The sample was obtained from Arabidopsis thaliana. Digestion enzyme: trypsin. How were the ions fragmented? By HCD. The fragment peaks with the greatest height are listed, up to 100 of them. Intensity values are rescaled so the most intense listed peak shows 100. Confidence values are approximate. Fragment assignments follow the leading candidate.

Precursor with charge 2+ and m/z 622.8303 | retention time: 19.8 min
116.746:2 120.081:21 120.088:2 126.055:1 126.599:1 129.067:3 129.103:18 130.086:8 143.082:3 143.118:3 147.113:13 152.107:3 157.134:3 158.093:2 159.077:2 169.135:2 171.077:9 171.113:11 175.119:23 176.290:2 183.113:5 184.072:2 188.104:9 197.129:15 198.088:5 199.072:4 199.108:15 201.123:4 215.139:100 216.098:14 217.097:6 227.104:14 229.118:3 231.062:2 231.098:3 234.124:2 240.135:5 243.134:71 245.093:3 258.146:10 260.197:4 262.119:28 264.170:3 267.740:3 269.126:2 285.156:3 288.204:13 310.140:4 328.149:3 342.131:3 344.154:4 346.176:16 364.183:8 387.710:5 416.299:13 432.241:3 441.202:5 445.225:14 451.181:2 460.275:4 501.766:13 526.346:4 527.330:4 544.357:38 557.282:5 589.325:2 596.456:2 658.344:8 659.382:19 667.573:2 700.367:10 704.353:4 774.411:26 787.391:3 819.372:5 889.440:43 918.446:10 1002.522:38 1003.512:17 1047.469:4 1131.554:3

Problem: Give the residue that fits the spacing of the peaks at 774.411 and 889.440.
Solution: Delta = 115.029; match: aspartate (D) (residue mass 115.027).

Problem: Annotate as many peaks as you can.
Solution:
y1 +R	175.119
y2 +L	288.204
y3 +K	416.299
y4 +Q	544.357
y5 +D	659.382
y6 +D	774.411
y6 2+	387.710
y7 +D	889.440
y7 2+	445.225
y8 +I	1002.522
y8 2+	501.766
b2 +LE	243.134
y1-NH3	158.093
y4-H2O	526.346
y4-NH3	527.330
y9-H2O 2+	557.282
a2	215.139
int ID-CO	201.123
int ID	229.118
int DD	231.062

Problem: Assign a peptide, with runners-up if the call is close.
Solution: LEIDDDQKLR
Estimated probability: 99%

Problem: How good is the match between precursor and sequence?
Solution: Computed m/z 622.8277, giving +4.2 ppm error.